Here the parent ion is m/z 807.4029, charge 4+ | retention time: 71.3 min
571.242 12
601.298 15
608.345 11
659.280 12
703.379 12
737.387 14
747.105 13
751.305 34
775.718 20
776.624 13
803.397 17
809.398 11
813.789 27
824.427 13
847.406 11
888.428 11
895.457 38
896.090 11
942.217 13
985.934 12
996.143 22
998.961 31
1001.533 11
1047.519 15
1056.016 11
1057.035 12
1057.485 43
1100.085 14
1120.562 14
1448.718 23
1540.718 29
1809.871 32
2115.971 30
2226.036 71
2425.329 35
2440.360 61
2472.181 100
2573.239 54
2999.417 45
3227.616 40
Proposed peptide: LLNANQTFVIDSTVHSTYFNHSEFVSQK 0.90
PTMs: none | Molecular formula: C145H216N38O46 | Error: +2.9 ppm | Matched intensity: 39% | Backbone bonds with an ion: 9 of 27 | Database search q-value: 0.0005 | From protein: Putative N6-adenine-specific DNA methylase (SAMN05444388_105241, A0A1M7BIS7) | Residues: 87-114 | Species: Flavobacterium johnsoniae | Observed mass: 3225.582 Da | Stretches of unproven order: L1-Q6, I10-T13, V14-H21, F24-Q27
Ions assigned:
y5: 608.35
y6: 737.39
y20^3: 775.72
y7: 824.43
b9: 1001.53
y9-H2O: 1057.49
b27^2: 1540.72
y15: 1809.87
y19: 2226.04
y21: 2472.18
y22: 2573.24

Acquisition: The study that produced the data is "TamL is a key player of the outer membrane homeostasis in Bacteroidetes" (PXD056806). The sample was sourced from Flavobacterium johnsoniae. Recorded for this sample: medium: CYE medium. Protease for the digest: trypsin. Source instrument: timsTOF Pro.